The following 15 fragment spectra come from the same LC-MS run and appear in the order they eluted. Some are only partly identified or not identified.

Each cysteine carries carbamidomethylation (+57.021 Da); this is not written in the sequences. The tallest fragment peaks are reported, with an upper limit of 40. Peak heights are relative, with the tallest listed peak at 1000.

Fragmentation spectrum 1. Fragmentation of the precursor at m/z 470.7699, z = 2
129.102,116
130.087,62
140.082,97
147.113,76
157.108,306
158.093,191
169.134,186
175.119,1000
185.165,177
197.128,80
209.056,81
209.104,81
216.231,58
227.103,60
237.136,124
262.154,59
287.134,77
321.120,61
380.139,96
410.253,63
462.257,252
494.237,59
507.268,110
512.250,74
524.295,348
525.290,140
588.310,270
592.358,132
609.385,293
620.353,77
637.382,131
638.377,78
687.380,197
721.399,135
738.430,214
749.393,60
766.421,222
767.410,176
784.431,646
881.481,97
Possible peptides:
* RPVGNIER - near certain, 99%
Error: +0.2 ppm
Identified fragments: 157.108 (y1-H2O), 158.093 (y1-NH3), 169.134 (int(PV-CO)), 175.119 (y1), 197.128 (int(PV)), 237.136 (b2-NH3), 287.134 (y2-NH3), 410.253 (b4), 462.257 (parent-NH3^2), 507.268 (b5-NH3), 524.295 (b5), 588.310 (y5), 609.385 (a6), 620.353 (b6-NH3), 637.382 (b6), 687.380 (y6), 738.430 (a7), 749.393 (b7-NH3), 766.421 (b7), 767.410 (y7-NH3), 784.431 (y7)

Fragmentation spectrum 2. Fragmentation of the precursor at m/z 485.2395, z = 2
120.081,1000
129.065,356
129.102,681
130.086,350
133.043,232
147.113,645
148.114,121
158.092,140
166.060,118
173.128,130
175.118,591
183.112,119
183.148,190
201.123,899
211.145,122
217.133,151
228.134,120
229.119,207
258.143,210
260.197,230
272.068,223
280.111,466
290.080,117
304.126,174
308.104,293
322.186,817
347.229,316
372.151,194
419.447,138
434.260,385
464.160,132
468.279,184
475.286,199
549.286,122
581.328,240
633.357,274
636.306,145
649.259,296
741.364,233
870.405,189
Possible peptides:
* VECFSSLK - near certain, 99%
Error: +0.8 ppm
Identified fragments: 120.081 (immonium F), 129.102 (y1-H2O), 130.086 (y1-NH3), 133.043 (immonium C(cam)), 147.113 (y1), 148.114 (y1 iso1), 201.123 (a2), 229.119 (b2), 260.197 (y2), 347.229 (y3), 434.260 (y4), 581.328 (y5), 741.364 (y6), 870.405 (y7)

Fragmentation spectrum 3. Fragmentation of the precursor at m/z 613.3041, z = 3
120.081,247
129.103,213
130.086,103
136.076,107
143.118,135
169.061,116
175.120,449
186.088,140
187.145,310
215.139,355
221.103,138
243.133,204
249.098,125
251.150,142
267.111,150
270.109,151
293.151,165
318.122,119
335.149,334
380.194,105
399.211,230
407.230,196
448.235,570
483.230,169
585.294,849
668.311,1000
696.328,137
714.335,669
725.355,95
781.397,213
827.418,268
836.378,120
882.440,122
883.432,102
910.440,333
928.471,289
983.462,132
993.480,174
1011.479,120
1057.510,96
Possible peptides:
* GQGRPGDIETLEHLCR - near certain, 99%
Error: +0.2 ppm
Identified fragments: 169.061 (b2-NH3), 175.120 (y1), 186.088 (b2), 187.145 (int(TL-CO)), 215.139 (int(TL)), 243.133 (int(IE)), 249.098 (int(EH-H2O)), 251.150 (int(HL)), 267.111 (int(EH)), 270.109 (int(PGD)), 293.151 (y4^2), 318.122 (y2-NH3), 335.149 (y2), 380.194 (int(LEH)), 399.211 (b4), 448.235 (y3), 585.294 (y4), 668.311 (b7), 696.328 (y5-H2O), 714.335 (y5), 781.397 (b8), 827.418 (y6), 882.440 (a9), 910.440 (b9), 928.471 (y7), 993.480 (b10-H2O), 1011.479 (b10), 1057.510 (y8)

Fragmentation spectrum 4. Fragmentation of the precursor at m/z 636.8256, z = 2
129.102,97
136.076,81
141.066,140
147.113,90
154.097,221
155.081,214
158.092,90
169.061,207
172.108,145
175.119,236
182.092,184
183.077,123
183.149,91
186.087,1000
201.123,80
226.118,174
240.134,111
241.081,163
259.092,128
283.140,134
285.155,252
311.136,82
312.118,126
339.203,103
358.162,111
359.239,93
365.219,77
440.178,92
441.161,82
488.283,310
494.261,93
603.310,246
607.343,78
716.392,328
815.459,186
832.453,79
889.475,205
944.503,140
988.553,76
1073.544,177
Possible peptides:
* QAEEVIDELAR - near certain, 99%
Error: +0.7 ppm
Identified fragments: 158.092 (y1-NH3), 172.108 (a2), 175.119 (y1), 182.092 (b2-H2O), 183.077 (b2-NH3), 311.136 (b3-H2O), 312.118 (b3-NH3), 358.162 (int(EEV)), 359.239 (y3), 440.178 (b4-H2O), 441.161 (b4-NH3), 488.283 (y4), 603.310 (y5), 716.392 (y6), 815.459 (y7), 944.503 (y8), 1073.544 (y9)

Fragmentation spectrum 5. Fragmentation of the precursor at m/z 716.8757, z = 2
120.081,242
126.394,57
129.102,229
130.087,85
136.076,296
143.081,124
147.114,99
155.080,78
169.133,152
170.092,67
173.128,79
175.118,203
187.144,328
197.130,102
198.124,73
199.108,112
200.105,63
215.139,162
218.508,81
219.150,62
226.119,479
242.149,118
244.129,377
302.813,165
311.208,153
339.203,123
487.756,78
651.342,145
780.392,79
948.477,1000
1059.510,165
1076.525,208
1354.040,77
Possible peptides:
* AATIQPAEALRYE - near certain, 99%
Error: +0.7 ppm
Identified fragments: 136.076 (immonium Y), 143.081 (b2), 187.144 (int(TI-CO)), 197.130 (int(TI-H2O)), 215.139 (int(TI)), 226.119 (b3-H2O), 242.149 (int(IQ)), 244.129 (b3), 339.203 (b4-H2O), 651.342 (y5), 780.392 (y6), 948.477 (y8), 1059.510 (y9-NH3), 1076.525 (y9)

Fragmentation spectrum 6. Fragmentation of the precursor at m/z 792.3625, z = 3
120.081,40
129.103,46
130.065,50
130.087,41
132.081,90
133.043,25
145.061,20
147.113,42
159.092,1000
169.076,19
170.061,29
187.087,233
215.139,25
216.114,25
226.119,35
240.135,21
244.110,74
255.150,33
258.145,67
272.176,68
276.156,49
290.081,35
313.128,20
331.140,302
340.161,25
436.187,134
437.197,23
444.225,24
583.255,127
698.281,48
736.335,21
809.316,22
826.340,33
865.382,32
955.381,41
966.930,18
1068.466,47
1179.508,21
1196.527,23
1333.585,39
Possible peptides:
* SGWITTGPQNHQLEQDFCEK - near certain, 99%
Error: +0.4 ppm
Identified fragments: 120.081 (immonium F), 129.103 (y1-H2O), 130.087 (y1-NH3), 133.043 (immonium C(cam)), 145.061 (b2), 147.113 (y1), 159.092 (immonium W), 215.139 (int(IT)), 216.114 (int(GW-CO)), 226.119 (int(PQ)), 244.110 (int(GW)), 258.145 (y2-H2O), 276.156 (y2), 290.081 (int(CE)), 313.128 (b3-H2O), 331.140 (b3), 340.161 (int(PQN)), 436.187 (y3), 444.225 (b4), 583.255 (y4), 698.281 (y5), 809.316 (y6-NH3), 826.340 (y6), 865.382 (y14^2), 955.381 (y7), 1068.466 (y8), 1179.508 (y9-NH3), 1196.527 (y9), 1333.585 (y10)

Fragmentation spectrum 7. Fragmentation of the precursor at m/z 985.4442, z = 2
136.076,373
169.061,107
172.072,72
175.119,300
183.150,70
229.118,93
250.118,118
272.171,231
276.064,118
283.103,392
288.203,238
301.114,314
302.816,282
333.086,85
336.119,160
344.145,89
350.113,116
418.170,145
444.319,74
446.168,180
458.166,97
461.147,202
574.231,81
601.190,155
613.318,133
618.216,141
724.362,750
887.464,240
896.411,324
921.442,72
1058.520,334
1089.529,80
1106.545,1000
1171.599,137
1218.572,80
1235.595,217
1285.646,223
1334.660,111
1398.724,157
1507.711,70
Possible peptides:
* EGNYGDVEPIGDGYSELR - very likely, 90%
Error: +1.9 ppm
Identified fragments: 136.076 (immonium Y), 169.061 (b2-H2O), 172.072 (int(GN)), 175.119 (y1), 229.118 (int(VE)), 283.103 (b3-H2O), 288.203 (y2), 301.114 (b3), 336.119 (int(YGD)), 344.145 (int(DVE)), 446.168 (b4-H2O), 618.216 (b6-H2O), 724.362 (y6), 896.411 (y8), 1089.529 (y10-NH3), 1106.545 (y10), 1218.572 (y11-NH3), 1235.595 (y11), 1334.660 (y12)

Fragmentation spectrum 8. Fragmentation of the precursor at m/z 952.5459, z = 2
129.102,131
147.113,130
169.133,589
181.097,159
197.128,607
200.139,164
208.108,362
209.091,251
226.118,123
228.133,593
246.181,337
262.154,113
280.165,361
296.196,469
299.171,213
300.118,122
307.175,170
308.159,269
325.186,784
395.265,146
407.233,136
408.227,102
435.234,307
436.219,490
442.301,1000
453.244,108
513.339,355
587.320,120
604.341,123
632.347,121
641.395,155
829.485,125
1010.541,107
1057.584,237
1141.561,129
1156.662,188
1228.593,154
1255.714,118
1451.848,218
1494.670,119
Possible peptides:
* QPVQPVVVTESVQAPVVK - near certain, 99%
Error: -0.3 ppm
Identified fragments: 129.102 (y1-H2O), 147.113 (y1), 169.133 (int(PV-CO)), 197.128 (int(PV)), 200.139 (int(VQ-CO)), 208.108 (b2-H2O), 209.091 (b2-NH3), 226.118 (b2), 228.133 (int(VQ)), 246.181 (y2), 296.196 (int(PVV)), 299.171 (int(VQA)), 307.175 (b3-H2O), 308.159 (b3-NH3), 325.186 (b3), 395.265 (int(PVVV)), 435.234 (b4-H2O), 436.219 (b4-NH3), 442.301 (y4), 453.244 (b4), 513.339 (y5), 641.395 (y6), 829.485 (b8-H2O), 1057.584 (y10), 1156.662 (y11), 1255.714 (y12), 1451.848 (y14)

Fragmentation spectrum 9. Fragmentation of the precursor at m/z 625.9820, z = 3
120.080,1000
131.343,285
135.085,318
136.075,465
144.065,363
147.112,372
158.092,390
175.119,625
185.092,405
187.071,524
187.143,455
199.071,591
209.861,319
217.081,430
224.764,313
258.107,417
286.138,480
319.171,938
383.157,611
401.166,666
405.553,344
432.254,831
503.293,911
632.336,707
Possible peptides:
* DTTTIIDGLGEQEAISGR - very likely, 90%
Error: +1.1 ppm
Identified fragments: 158.092 (y1-NH3), 175.119 (y1), 187.071 (int(GE)), 199.071 (b2-H2O), 217.081 (b2), 258.107 (int(EQ)), 286.138 (int(IDG)), 319.171 (y3), 401.166 (b4-H2O), 432.254 (y4), 503.293 (y5), 632.336 (y6)

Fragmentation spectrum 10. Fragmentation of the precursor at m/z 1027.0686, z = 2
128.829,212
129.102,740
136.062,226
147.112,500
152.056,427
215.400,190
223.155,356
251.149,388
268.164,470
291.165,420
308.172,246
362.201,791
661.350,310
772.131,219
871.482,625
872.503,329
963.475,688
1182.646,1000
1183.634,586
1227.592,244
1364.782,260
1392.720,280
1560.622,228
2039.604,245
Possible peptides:
* RVIESLINAGEPLGLEAGSK - very likely, 90%
Error: +0.5 ppm
Identified fragments: 129.102 (y1-H2O), 147.112 (y1), 268.164 (int(PLG)), 291.165 (y3), 362.201 (y4), 661.350 (y7), 871.482 (y9), 1182.646 (b11)

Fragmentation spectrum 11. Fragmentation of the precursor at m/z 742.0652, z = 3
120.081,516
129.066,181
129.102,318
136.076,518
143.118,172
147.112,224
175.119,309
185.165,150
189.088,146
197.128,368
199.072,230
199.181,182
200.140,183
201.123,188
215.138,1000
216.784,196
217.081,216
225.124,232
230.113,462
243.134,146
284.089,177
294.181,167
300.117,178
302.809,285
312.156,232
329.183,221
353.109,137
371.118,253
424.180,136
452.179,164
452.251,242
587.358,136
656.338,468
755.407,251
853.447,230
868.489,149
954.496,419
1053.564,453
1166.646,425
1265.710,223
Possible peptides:
* ELSETGITQVIVTHEVEIAR - very likely, 90%
Error: -0.4 ppm
Identified fragments: 175.119 (y1), 215.138 (a2), 225.124 (b2-H2O), 243.134 (b2), 294.181 (y5^2), 312.156 (b3-H2O), 329.183 (int(TQV)), 587.358 (y5), 853.447 (y7), 954.496 (y8), 1053.564 (y9), 1166.646 (y10), 1265.710 (y11)
Apparently also in the isolation window: EGDSVQLVGFGTFK, 2+, precursor 742.37. Ions: 147.112 (y1), 452.251 (y4), 656.338 (y6), 755.407 (y7), 868.489 (y8)

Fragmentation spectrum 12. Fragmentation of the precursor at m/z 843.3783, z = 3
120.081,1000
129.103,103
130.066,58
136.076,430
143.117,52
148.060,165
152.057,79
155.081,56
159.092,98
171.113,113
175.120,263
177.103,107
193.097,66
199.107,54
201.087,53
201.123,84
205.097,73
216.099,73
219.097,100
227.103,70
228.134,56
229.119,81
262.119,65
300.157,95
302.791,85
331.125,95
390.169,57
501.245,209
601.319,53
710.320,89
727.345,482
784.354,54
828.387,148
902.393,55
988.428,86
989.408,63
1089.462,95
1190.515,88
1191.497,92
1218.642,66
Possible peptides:
* LGFGYDWDREVTTCTPEYYR - very likely, 90%
Error: +0.7 ppm
Identified fragments: 120.081 (immonium F), 136.076 (immonium Y), 143.117 (a2), 159.092 (immonium W), 171.113 (b2), 175.120 (y1), 177.103 (int(GF-CO)), 199.107 (int(TP)), 201.123 (int(VT)), 205.097 (int(GF)), 227.103 (int(PE)), 229.119 (int(EV)), 262.119 (int(GFG)), 390.169 (int(PEY)), 501.245 (y3), 710.320 (y5-NH3), 727.345 (y5), 828.387 (y6), 988.428 (y7), 1089.462 (y8), 1190.515 (y9)

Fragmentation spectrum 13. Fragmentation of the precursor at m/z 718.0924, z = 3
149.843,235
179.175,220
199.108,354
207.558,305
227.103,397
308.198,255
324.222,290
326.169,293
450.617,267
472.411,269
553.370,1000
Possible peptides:
* DPLILALANPEPEILPPLVK - toss-up, 60%
Identified fragments: 308.198 (int(LPP)), 326.169 (b3), 553.370 (y5)

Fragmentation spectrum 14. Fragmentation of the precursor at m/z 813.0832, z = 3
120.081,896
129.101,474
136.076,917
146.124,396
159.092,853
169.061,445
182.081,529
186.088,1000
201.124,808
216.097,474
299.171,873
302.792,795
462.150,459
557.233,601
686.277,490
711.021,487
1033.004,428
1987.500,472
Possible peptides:
* TVSLVADNIITISTEYSQEPEK - toss-up, 60%
Identified fragments: 129.101 (y1-H2O), 136.076 (immonium Y), 201.124 (b2)

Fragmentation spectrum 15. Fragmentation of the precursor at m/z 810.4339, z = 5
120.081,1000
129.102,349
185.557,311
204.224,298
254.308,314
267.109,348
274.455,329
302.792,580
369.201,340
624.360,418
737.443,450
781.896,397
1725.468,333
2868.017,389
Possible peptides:
* HEAALGAGAAHSEALNFIVNTILAEKPELSQQIAAIGHR - toss-up, 60%
Identified fragments: 120.081 (immonium F), 267.109 (b2), 369.201 (y3), 624.360 (y6), 737.443 (y7)

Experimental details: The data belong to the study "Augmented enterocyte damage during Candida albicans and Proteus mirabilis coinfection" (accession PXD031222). Species listed for the study: Candida albicans and Proteus mirabilis HI4320. Experimental condition: strain: HI4320; medium: KBM cell culture medium; treatment: none (unconditioned medium); time: 5 h. Digestion was done with trypsin. Mass spectrometer used: Q Exactive HF.